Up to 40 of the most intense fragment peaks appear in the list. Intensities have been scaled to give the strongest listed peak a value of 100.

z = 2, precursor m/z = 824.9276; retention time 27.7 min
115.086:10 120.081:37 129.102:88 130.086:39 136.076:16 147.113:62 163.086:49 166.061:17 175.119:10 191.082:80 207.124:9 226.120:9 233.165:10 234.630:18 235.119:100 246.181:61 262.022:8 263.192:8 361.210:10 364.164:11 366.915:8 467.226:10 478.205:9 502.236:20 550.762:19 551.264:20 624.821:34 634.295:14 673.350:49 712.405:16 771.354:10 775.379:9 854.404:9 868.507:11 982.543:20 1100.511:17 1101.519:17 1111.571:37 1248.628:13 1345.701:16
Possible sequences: {"(+43.01)-FIPHENGVHTIDVK": "99%"}
PTMs: carbamylation on the N-terminus
Theoretical neutral mass: 1647.8369 Da
Precursor error: +2.3 ppm
From protein: Filamin-B (FLNB, O75369)
Species: Homo sapiens
Peaks accounted for:
mz,ion
147.113,y1
246.181,y2
361.210,y3
712.405,y6
982.543,y9
1111.571,y10
1248.628,y11
624.821,y11^2
1345.701,y12
673.350,y12^2
191.082,b1
129.102,y1-H2O
130.086,y1-NH3
163.086,a1
207.124,internal PH-CO
235.119,internal PH
364.164,internal PHE
467.226,internal HTID
478.205,internal PHEN
634.295,internal PHENGV
120.081,Imm-F

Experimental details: The sample under study is from Homo sapiens. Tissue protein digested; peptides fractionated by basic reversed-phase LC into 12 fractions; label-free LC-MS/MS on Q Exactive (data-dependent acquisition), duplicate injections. Recorded for this sample: material: lung tissue; clinical group: adjacent non-tumor lung; method: label-free LC-MS/MS, Q Exactive, basic reversed-phase fractionation; fraction: bRPLC fraction 04. The protease used was trypsin. MS2 fragmentation method: HCD.